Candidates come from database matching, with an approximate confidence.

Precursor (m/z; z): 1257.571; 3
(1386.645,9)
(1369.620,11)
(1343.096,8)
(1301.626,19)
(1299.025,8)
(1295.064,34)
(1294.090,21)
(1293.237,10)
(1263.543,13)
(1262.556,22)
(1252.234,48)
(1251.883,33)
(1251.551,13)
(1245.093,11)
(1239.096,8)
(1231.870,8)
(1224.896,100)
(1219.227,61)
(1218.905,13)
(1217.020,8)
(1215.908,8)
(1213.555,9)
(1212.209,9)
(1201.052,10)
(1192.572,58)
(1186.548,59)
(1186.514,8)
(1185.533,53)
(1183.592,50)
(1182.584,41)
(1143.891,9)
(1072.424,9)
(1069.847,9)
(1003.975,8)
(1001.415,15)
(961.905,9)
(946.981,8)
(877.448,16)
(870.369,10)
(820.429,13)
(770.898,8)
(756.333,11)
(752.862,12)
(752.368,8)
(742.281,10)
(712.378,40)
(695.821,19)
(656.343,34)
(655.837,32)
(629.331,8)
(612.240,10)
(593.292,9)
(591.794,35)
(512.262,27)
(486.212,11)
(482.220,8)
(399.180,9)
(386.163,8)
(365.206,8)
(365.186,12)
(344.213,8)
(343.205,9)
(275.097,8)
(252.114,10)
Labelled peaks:
mz,ion
252.114,b2
343.205,y3
512.262,b4
591.794,y12++
629.331,y6
655.837,y13++
656.343,y13++ iso1
712.378,y14++
756.333,b6
820.429,y16++
870.369,b7
1001.415,b8
1003.975,y19++
1182.584,y12
1183.592,y12 iso1
1185.533,b10
1224.896,precursor-H3PO4+++
1251.551,precursor-H2O+++
1251.883,precursor-NH3+++
1295.064,b22++
1343.096,b24-H3PO4++
1369.620,b12
Possible peptides:
* HNLFEDNMALPSES[Phospho]VS[Phospho]SLTDLKPPTGSNQASPAR [very low]
* HNLFEDNMALPSES[Phospho]VSS[Phospho]LTDLKPPTGSNQASPAR [very low]
* HNLFEDNMALPS[Phospho]ESVS[Phospho]SLTDLKPPTGSNQASPAR [very low]
* HNLFEDNMALPSESVS[Phospho]S[Phospho]LTDLKPPTGSNQASPAR [very low]
Localization is not certain.

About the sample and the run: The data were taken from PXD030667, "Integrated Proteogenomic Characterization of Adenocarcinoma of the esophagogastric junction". Material from Homo sapiens was analysed. Protease used: trypsin. Instrument | autoflex.